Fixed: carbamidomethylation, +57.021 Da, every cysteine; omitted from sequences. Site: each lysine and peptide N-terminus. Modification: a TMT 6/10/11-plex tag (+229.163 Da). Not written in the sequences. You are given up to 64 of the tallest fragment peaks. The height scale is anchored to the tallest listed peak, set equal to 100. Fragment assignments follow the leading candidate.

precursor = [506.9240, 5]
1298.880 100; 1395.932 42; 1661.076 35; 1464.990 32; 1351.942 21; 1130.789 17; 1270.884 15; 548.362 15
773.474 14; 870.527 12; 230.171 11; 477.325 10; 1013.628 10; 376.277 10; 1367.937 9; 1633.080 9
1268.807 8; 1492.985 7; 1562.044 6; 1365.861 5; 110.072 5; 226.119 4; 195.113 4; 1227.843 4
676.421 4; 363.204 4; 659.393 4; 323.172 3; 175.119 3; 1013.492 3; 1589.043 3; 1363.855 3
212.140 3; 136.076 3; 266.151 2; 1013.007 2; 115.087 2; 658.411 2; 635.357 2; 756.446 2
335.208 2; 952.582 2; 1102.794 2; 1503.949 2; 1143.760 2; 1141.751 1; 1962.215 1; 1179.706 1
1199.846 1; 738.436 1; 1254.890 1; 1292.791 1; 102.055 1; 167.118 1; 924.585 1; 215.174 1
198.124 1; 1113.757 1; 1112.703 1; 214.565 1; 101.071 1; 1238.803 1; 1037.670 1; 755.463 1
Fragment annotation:
376.28  y1 +K
477.33  y2 +T
548.36  y3 +A
676.42  y4 +Q
773.47  y5 +P
870.53  y6 +P
1130.79  b4
1227.84  b5 +P
1298.88  b6 +A
1395.93  b7 +P
1492.99  b8 +P
1661.08  b10 +PA
658.41  y4-H2O
659.39  y4-NH3
755.46  y5-H2O
756.45  y5-NH3
1113.76  b4-NH3
1102.79  a4
1199.85  a5
1270.88  a6
1367.94  a7
1464.99  a8
1633.08  a10
167.12  internal PP-CO
195.11  internal PP
198.12  internal PQ-CO
226.12  internal PQ
266.15  internal PAP
323.17  internal PPQ
363.20  internal PAPP
101.07  Q immonium
230.17  cleaved tag
Peptide candidates:
#1 SVKKPAPPPAPPQATK - 0.99
Modifications: only the fixed ones | Explained intensity: 79% | Bonds covered: 11 of 15 | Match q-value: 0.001 | Protein match: Zinc finger CCCH domain-containing protein 18 (ZC3H18, Q86VM9) | Organism: Homo sapiens | Neutral mass: 2529.584 Da

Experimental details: The biological source of the sample is Homo sapiens. Experimental condition: strain: iPSC line with NKX2-1 GFP and SFTPC tdTomato reporters; material: iPSC-derived alveolar epithelial type 2 cells; genotype: doxycycline-inducible KRAS G12D in AAVS1; extract: whole proteome; tmt mix: doxycycline vs vehicle. Proteins were digested with trypsin. Spectra were acquired on Q Exactive HF-X. Fragment m/z values are singly charged equivalents where a charge could be assigned, and as recorded otherwise.